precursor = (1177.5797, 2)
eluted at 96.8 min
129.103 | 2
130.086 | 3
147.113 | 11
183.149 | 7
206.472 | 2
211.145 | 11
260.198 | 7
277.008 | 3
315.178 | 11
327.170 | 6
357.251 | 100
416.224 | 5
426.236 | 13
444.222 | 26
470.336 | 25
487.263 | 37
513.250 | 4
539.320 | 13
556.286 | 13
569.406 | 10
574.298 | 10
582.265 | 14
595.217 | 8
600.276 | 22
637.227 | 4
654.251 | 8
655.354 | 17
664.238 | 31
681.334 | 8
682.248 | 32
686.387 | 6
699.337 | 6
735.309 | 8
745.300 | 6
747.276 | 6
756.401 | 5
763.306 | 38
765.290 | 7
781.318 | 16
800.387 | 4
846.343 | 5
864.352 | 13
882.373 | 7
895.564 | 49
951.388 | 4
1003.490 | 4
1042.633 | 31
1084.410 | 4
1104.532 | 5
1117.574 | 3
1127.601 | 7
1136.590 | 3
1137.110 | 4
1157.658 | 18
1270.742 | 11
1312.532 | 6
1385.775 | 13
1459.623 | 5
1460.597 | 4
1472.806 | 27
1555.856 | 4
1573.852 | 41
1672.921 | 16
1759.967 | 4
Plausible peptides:
* GTREC(triox)SVTSDLDFPTQVIPLK: 0.90
PTMs: trioxidation on C5; Calculated mass: 2353.1471 Da; Matched intensity: 74%; Protein match: Histone-lysine N-methyltransferase EZH2 (EZH2, Q15910)
Peak annotations:
* 129.103 = y1-H2O
* 130.086 = y1-NH3
* 147.113 = y1
* 183.149 = int IP-CO
* 211.145 = int IP
* 260.198 = y2
* 315.178 = b3
* 327.170 = int PTQ
* 357.251 = y3
* 416.224 = a4
* 426.236 = int PTQV
* 444.222 = b4
* 470.336 = y4
* 539.320 = int PTQVI
* 569.406 = y5
* 595.217 = b5
* 654.251 = a6
* 664.238 = b6-H2O
* 682.248 = b6
* 763.306 = b7-H2O
* 781.318 = b7
* 864.352 = b8-H2O
* 882.373 = b8
* 895.564 = y8
* 951.388 = b9-H2O
* 1042.633 = y9
* 1104.532 = b20++
* 1157.658 = y10
* 1270.742 = y11
* 1312.532 = b12
* 1385.775 = y12
* 1472.806 = y13
* 1573.852 = y14
* 1672.921 = y15
* 1759.967 = y16

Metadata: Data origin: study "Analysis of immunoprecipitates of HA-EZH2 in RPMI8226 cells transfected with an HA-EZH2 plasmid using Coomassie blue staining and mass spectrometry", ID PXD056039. The biological material was derived from Homo sapiens. Sample details: strain: RPMI8226; material: myeloma cell line immunoprecipitate; genotype: transfected with HA-EZH2 plasmid; treatment: anti-HA immunoprecipitation (bait HA-EZH2); extract: anti-HA immunoprecipitate, SDS-PAGE gel band, trypsin digest. Digested with trypsin. MS instrument: LTQ Orbitrap | fragmentation: HCD.